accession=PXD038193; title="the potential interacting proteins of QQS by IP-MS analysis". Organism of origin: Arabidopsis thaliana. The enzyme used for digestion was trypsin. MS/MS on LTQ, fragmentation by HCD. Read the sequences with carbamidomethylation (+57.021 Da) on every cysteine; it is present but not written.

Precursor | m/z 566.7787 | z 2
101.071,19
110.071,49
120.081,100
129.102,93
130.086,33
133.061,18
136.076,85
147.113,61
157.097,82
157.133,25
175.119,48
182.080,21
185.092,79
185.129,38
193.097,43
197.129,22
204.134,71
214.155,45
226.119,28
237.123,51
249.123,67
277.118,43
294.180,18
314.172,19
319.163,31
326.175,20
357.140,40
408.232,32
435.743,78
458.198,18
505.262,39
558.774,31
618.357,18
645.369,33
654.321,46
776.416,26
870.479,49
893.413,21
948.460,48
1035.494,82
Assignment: PSGDSALSVDGK 0.99
Chemical formula: C46H77N13O20
Matched intensity: 39%
Bonds covered: 7 of 11
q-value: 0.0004
Order not fixed by the main ion series: G3-D4, S5-L7, S8-V9
Assigned peaks:
129.102  y1-H2O
1035.494  y11
157.097  a2
185.092  b2
204.134  y2
147.113  y1
948.460  y10
357.140  b4
505.262  y5
130.086  y1-NH3
319.163  y3
776.416  y8